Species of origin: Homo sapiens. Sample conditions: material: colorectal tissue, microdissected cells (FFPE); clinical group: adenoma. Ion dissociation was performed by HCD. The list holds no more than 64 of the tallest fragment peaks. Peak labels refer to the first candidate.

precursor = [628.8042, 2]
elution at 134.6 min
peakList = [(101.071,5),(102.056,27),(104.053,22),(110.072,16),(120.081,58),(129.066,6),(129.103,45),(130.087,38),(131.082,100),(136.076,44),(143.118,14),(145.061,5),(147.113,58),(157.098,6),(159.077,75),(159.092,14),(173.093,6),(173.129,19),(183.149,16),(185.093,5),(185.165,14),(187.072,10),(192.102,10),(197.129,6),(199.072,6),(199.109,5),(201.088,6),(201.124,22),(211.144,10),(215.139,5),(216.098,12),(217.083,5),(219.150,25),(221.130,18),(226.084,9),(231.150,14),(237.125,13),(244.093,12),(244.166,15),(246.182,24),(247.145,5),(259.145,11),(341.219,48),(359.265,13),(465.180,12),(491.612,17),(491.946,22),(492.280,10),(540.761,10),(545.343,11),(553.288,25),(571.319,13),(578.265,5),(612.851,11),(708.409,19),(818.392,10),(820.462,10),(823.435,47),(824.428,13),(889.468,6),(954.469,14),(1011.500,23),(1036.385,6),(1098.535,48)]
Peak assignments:
imm(M) 104.053
y(1)-H2O 129.103
y(1)-NH3 130.087
a(2) 131.082
imm(Y) 136.076
int. SG 145.061
y(1) 147.113
b(2) 159.077
imm(W) 159.092
int. ASG 216.098
y(2) 246.182
y(3) 359.265
int. DYW 465.180
y(9)-H2O 2+ 540.761
y(4) 545.343
int. DYWI 578.265
y(5) 708.409
y(6) 823.435
y(7) 954.469
y(8) 1011.500
y(9) 1098.535
Proposed peptide: SASGMDYWIVK
How sure: 99%
Alternatives: none close
Mods: none | Molecular formula: C57H85N13O17S | Monoisotopic mass: 1255.5907 Da | Intensity explained: 52% | Bonds covered: 9 of 10 | From protein: Dipeptidyl peptidase 1 (CTSC, P53634) | Location: 416-426